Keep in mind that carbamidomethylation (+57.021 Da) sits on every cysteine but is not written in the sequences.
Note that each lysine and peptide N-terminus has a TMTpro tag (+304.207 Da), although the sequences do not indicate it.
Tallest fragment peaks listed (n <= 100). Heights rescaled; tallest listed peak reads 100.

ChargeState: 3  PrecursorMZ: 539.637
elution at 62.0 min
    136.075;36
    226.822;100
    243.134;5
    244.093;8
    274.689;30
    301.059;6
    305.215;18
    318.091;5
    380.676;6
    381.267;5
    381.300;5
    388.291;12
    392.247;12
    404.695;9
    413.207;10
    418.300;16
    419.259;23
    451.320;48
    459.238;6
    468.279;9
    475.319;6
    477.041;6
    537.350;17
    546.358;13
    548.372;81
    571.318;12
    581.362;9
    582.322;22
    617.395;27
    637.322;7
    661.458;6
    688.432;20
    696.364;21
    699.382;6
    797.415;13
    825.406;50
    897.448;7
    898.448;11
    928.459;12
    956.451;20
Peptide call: NYNEMLPK (99%)
Modified residues: only the fixed ones
Formula: C60[13C]14H119N13[15N]4O20S
Calculated mass: 1615.8889 Da
Backbone bonds with an ion: 7 of 7
Peak labels:
136.08 → immonium Y
244.09 → internal-NE
274.69 → y2++
305.22 → tag ion
419.26 → b1
451.32 → y1
548.37 → y2
582.32 → b2
661.46 → y3
696.36 → b3
797.42 → a4
825.41 → b4
956.45 → b5

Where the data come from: The proteins had been digested by trypsin. The instrument used was Orbitrap Fusion Lumos.